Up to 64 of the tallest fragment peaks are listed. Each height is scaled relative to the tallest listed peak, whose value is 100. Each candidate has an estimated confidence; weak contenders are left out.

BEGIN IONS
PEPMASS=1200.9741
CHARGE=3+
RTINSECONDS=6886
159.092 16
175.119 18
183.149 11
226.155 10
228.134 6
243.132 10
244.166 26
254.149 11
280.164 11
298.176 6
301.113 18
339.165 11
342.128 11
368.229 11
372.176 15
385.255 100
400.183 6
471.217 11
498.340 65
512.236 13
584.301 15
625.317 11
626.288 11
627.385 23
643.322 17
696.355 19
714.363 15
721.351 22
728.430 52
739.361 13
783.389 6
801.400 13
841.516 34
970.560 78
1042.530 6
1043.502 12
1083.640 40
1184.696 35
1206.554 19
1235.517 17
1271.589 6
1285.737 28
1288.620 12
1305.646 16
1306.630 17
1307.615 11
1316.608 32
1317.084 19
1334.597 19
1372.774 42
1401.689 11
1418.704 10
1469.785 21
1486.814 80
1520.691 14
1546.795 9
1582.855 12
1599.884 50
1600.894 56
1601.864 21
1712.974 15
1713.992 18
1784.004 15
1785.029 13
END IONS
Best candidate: GTIEELASNQYVINGEVAILNSTTIEITELPIR (99%)
Modifications: none; Theoretical neutral mass: 3599.8934 Da; Cleavages seen: 22 of 32; Measured neutral mass: 3599.900 Da; Order not shown by the fragments: G1-L6, N9-Q10, N14-V17, P31-I32
Peak labels: 175.119: y1, 228.134: internal IN, 243.132: internal IE, 244.166: a3, 254.149: b3-H2O, 301.113: internal NGE, 368.229: y3-NH3, 372.176: internal IEE, 385.255: y3, 400.183: internal NGEV, 498.340: y4, 512.236: b5-H2O, 625.317: b6-H2O, 627.385: y5, 643.322: b6, 696.355: b7-H2O, 714.363: b7, 728.430: y6, 783.389: b8-H2O, 801.400: b8, 841.516: y7, 970.560: y8, 1043.502: b10, 1083.640: y9, 1184.696: y10, 1206.554: b11, 1285.737: y11, 1288.620: b12-NH3, 1305.646: b12, 1372.774: y12, 1401.689: b13-NH3, 1418.704: b13, 1469.785: y13-NH3, 1486.814: y13, 1582.855: y14-NH3, 1599.884: y14, 1600.894: y14+i, 1712.974: y15, 1784.004: y16

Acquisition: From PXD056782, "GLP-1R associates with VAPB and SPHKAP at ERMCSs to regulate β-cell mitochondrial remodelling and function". Species: Rattus norvegicus. The proteins were cleaved with trypsin. The peptide ions were fragmented by HCD; the mass spectrometer was Q Exactive.